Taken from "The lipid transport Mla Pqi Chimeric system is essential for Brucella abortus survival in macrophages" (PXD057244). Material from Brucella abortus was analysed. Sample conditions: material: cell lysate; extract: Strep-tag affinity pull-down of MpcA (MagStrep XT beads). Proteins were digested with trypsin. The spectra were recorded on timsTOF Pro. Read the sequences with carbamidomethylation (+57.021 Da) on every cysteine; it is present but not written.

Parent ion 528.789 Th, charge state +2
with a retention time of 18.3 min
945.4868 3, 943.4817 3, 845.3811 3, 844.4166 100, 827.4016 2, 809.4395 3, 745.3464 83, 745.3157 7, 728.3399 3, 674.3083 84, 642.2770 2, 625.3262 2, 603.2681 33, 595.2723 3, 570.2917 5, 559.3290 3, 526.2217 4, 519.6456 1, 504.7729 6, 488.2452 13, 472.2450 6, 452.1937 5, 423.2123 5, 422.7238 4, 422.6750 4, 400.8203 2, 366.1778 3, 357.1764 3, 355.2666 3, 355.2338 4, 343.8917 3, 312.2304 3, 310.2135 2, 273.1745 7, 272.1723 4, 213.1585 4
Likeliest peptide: LVVAADSEPR
Reliability: 99%
PTMs: none
Elemental formula: C45H77N13O16
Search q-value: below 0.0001
Protein's organism: Brucella abortus
Residues whose order the peaks leave open: S7-E8, P9-R10
Peak assignments:
945.4868 3 (unknown), 943.4817 3 (y(9)), 845.3811 3 (unknown), 844.4166 100 (y(8)), 827.4016 2 (unknown), 809.4395 3 (unknown), 745.3464 83 (y(7)), 745.3157 7 (unknown), 728.3399 3 (unknown), 674.3083 84 (y(6)), 642.2770 2 (unknown), 625.3262 2 (unknown), 603.2681 33 (y(5)), 595.2723 3 (unknown), 570.2917 5 (unknown), 559.3290 3 (unknown), 526.2217 4 (unknown), 519.6456 1 (unknown), 504.7729 6 (unknown), 488.2452 13 (y(4)), 472.2450 6 (y(9)^2), 452.1937 5 (unknown), 423.2123 5 (unknown), 422.7238 4 (unknown), 422.6750 4 (unknown), 400.8203 2 (unknown), 366.1778 3 (unknown), 357.1764 3 (VAAD internal), 355.2666 3 (unknown), 355.2338 4 (unknown), 343.8917 3 (unknown), 312.2304 3 (b(3)), 310.2135 2 (unknown), 273.1745 7 (unknown), 272.1723 4 (y(2)), 213.1585 4 (b(2))